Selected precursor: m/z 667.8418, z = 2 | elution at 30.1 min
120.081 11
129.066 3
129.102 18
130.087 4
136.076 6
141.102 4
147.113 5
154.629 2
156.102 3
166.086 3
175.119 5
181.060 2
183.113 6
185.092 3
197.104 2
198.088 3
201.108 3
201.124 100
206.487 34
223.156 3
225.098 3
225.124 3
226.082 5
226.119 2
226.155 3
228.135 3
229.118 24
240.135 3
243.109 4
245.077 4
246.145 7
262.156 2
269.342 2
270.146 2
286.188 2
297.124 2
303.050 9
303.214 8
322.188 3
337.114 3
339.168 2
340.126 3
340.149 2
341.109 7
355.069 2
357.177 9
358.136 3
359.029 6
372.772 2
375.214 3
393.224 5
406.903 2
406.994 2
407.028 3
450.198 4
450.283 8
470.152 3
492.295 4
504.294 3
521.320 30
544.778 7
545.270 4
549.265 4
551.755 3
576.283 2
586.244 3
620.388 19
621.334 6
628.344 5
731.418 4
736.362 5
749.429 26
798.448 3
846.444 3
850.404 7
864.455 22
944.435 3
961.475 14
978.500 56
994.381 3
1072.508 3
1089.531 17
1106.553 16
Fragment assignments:
ion	m/z
a2	201.124
y8	978.500
y4	521.320
y6	749.429
b2	229.118
y7	864.455
y5	620.388
y1-H2O	129.102
y9-NH3	1089.531
y9	1106.553
y8-NH3	961.475
F immonium	120.081
b3	357.177
y3	450.283
y2	303.214
y9-H2O++	544.778
y1	147.113
int(DE)	245.077
y9-NH3++	545.270
y6-H2O	731.418
y1-NH3	130.087
int(QN)	243.109
int(AFR)	375.214
b5	586.244
int(QND)	358.136
y7-H2O	846.444
y4-NH3	504.294
b3-NH3	340.149
b3-H2O	339.168
y2-NH3	286.188
Proposed peptide: DLQNDEVAFRK
ID confidence: 99%
Alternatives: none
Modifications: none; Chemical formula: C57H91N17O20; Theoretical neutral mass: 1333.6626 Da; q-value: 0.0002; Protein's organism: Homo sapiens; Observed mass: 1333.669 Da; Cleavage: one end was not made by the enzyme; Residues whose order the peaks leave open: D1-L2

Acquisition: Derived from Homo sapiens. Recorded for this sample: material: organoid conditioned medium; treatment: forskolin; dose: 10 µM; time: 24 h secretion after 5 days differentiation; extract: 10 kDa filtrate, endogenous peptides. The protease used was trypsin. Instrument: Q Exactive HF, HCD.